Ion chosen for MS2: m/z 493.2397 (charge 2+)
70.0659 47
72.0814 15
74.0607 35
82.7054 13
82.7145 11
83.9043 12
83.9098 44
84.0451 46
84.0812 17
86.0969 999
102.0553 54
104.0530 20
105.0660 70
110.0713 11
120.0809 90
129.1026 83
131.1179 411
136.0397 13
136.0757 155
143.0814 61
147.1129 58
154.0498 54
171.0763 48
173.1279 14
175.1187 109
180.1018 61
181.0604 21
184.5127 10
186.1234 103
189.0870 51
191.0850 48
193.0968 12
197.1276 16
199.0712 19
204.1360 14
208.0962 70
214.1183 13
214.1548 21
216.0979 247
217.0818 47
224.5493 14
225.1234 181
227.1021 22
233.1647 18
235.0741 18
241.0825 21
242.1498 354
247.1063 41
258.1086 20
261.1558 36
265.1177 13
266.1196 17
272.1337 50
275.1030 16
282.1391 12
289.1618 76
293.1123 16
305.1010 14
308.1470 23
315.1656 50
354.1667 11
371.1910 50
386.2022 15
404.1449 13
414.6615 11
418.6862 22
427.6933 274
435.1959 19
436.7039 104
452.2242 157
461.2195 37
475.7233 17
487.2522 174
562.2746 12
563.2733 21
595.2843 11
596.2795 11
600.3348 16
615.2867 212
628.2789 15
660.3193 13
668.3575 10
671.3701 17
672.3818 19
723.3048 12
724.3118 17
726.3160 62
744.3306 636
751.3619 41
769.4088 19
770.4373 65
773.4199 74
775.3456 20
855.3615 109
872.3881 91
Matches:
#1 LQEYYNR, 99%
Modified residues: none; Molecular formula: C44H64N12O14; Calculated mass: 984.4665 Da; Explained intensity: 56%; Bond coverage: 6 of 6; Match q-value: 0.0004; Protein: Glucose-6-phosphate isomerase (PSYICH_LOCUS11552, A0A9P0D3Q4); Protein positions: 16-22
Peak annotations:
175.1187	y1
289.1618	y2
452.2242	y3
615.2867	y4
308.1470	y4(2+)
744.3306	y5
872.3881	y6
242.1498	b2
371.1910	b3
272.1337	y2-NH3
435.1959	y3-NH3
726.3160	y5-H2O
855.3615	y6-NH3
427.6933	y6-H2O(2+)
225.1234	b2-NH3
354.1667	b3-NH3
214.1548	a2
258.1086	QE internal
265.1177	EY-CO internal
275.1030	EY-H2O internal
293.1123	EY internal
84.0451	Imm-E-H2O
86.0969	Imm-L/I
102.0553	Imm-E
136.0757	Imm-Y
Another precursor seems to contribute: SQVAIPENK (2+, m/z 493.27): y1 147.1129, b2 216.0979, y2 261.1558, b3 315.1656, b4 386.2022, y4 487.2522, y5 600.3348, y6 671.3701, y7 770.4373

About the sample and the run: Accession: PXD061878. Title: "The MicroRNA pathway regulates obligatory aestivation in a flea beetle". The sample was obtained from Psylliodes chrysocephalus. Sample conditions: material: whole body, adult females (pool of 4). Enzymatic digestion was performed using trypsin. Peptides were fragmented with HCD and the spectra were recorded on Q Exactive.